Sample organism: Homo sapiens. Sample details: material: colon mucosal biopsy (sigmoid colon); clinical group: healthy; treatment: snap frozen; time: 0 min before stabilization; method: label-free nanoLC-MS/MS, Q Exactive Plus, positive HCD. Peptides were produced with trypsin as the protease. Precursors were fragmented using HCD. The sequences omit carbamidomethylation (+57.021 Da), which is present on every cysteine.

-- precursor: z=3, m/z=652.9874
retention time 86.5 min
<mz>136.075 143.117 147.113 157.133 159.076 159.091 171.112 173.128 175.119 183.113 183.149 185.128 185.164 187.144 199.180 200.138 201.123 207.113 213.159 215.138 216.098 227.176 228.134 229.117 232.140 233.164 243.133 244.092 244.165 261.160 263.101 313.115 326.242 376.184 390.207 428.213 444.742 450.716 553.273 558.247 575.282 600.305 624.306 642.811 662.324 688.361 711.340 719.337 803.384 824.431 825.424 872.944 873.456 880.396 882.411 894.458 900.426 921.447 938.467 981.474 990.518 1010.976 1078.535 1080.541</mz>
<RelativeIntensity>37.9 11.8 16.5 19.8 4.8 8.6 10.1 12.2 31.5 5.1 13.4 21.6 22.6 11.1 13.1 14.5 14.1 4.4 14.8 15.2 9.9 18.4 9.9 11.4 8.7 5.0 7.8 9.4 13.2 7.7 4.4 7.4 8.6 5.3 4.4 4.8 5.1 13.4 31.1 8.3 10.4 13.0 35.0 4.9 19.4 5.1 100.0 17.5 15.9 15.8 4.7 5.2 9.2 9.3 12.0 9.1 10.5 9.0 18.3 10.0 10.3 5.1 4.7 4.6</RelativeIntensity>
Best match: LAQDFLDSQNLSAYNTR isolated at M+1
Probability: 90%
PTMs: none
Bonds covered: 12 of 16
Protein: Dipeptidyl peptidase 3 (DPP3, Q9NY33)
Species: Homo sapiens
Assignments:
711.340  y6
136.075  imm Y
624.306  y5
175.119  y1
553.273  y4
185.128  b2
157.133  a2
938.467  y8
803.384  b7
824.431  y7
200.138  int(NL-CO)
201.123  int(LS)
173.128  int(LS-CO)
229.117  int(LD)
575.282  b5
216.098  int(SQ)
228.134  int(NL)
244.092  int(QD)
921.447  y8-NH3
558.247  b5-NH3
261.160  int(FL)
376.184  int(DFL)
183.113  int(LS-H2O)
688.361  b6
233.164  int(FL-CO)
159.076  int(SA)
428.213  b4
390.207  y3
263.101  int(DF)